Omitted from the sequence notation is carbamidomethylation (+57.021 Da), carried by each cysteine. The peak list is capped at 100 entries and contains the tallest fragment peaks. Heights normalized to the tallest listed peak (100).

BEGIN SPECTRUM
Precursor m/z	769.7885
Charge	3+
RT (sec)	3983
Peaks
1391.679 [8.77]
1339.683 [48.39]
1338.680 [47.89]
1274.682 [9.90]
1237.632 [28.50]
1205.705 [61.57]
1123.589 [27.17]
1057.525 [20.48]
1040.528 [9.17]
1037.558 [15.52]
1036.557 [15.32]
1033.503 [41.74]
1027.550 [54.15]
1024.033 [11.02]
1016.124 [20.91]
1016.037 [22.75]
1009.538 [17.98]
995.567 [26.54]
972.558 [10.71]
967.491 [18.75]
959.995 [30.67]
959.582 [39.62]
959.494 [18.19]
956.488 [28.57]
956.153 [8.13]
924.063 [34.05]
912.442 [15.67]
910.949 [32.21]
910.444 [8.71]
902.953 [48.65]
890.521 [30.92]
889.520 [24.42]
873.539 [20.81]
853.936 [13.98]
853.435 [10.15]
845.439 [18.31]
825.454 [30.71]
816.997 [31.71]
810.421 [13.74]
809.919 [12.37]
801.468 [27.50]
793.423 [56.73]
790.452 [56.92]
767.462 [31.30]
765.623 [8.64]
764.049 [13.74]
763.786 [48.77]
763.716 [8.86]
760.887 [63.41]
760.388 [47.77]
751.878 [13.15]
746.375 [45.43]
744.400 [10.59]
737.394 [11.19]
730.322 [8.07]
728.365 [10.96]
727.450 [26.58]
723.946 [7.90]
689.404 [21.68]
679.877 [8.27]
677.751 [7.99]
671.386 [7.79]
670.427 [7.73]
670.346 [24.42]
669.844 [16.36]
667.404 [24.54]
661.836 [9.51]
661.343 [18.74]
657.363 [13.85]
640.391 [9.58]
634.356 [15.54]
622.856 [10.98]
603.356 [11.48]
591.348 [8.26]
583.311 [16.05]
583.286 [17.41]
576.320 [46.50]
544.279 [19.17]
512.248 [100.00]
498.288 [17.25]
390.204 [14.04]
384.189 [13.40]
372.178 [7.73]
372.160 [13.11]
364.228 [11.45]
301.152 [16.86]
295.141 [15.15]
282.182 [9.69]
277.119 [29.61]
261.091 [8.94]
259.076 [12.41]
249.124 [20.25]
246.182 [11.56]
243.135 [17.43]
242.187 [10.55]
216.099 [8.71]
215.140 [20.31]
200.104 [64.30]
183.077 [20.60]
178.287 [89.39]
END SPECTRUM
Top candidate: EFIATLVSIKPLPGLHLTTTR (99%)
Mods: none
Monoisotopic mass: 2306.3362 Da
Precursor error: +3.2 ppm
Intensity explained: 21%
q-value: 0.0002
Species: Escherichia coli
Measured neutral mass: 2306.344 Da
Residues the ladder does not order: E1-F2, P11-L12, P13-H16, L17-R21
Assignments:
- 591.348: y5
- 995.567: y9
- 498.288: y9^2+
- 1205.705: y11 +PL
- 603.356: y11^2+
- 667.404: y12^2+ +K
- 723.946: y13^2+ +I
- 767.462: y14^2+ +S
- 816.997: y15^2+ +V
- 873.539: y16^2+ +L
- 924.063: y17^2+ +T
- 959.582: y18^2+ +A
- 1016.124: y19^2+ +I
- 677.751: y19^3+
- 277.119: b2 +EF
- 390.204: b3 +I
- 544.279: b5-H2O
- 657.363: b6-H2O
- 249.124: a2
- 763.786: prec-H2O^3+

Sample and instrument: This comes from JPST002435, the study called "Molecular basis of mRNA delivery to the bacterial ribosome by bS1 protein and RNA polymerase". The sample originates from Escherichia coli. The enzyme used for digestion was trypsin. Mass spectrometer: Orbitrap Fusion Lumos. Fragmentation method: HCD.